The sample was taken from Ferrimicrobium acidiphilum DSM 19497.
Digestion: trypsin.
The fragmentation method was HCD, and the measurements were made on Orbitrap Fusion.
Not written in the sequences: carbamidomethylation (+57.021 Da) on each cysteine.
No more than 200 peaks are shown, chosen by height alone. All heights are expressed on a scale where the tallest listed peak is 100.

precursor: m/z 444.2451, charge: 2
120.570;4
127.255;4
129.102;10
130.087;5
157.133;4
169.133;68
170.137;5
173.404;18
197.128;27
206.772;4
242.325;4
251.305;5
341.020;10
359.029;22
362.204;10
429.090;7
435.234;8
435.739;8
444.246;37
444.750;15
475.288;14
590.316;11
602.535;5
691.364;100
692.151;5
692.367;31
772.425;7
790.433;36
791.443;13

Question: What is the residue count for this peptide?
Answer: 8 residues in total.

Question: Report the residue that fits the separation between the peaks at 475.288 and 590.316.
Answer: Between the peaks lies a gap of 115.028, matching aspartate (D), for which the residue mass is 115.027.

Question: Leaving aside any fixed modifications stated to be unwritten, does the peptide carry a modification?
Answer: The answer is no.

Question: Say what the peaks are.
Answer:
- y(3) +SQK, 362.204
- y(4) +L, 475.288
- y(5) +D, 590.316
- y(6) +T, 691.364
- y(7) +V, 790.433
- b(2) +PV, 197.128
- y(1)-H2O, 129.102
- y(1)-NH3, 130.087
- y(7)-H2O, 772.425
- a(2), 169.133
- prec^2, 444.246
- a(2) 13C, 170.137
- prec^2 13C, 444.750
- y(6) 13C, 692.367
- y(7) 13C, 791.443

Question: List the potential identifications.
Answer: PVTDLSQK
Chance of being right: 99%

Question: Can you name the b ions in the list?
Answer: b2.